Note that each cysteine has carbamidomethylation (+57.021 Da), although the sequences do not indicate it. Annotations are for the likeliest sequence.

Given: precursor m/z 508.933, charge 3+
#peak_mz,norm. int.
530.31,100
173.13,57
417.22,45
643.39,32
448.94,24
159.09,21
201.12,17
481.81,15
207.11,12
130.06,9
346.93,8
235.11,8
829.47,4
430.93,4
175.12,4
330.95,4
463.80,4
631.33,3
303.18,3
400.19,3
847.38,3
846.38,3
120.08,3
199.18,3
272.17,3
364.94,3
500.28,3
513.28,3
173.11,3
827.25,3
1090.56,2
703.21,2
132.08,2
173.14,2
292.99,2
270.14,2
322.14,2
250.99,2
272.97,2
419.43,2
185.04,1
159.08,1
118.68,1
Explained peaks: 175.12 = y1, 303.18 = y2, 417.22 = y3, 530.31 = y4, 643.39 = y5, 829.47 = y6, 1090.56 = y9, 201.12 = b2, 400.19 = y3-NH3, 513.28 = y4-NH3, 270.14 = b3-H2O, 173.13 = a2, 207.11 = internal SF-CO, 235.11 = internal SF, 322.14 = internal SFS, 120.08 = immonium F, 159.09 = immonium W
Call: SLSFSSSWIINQR (high)
PTMs: none
Calculated monoisotopic mass: 1523.7732 Da
Explained intensity: 74%
Bond coverage: 8 of 12
Protein's organism: Homo sapiens
Measured neutral mass: 1523.777 Da
Order not shown by the fragments: S1-L2, S3-F4

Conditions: The biological source of the sample is Homo sapiens. Digestion: trypsin. Peptides were fragmented with HCD.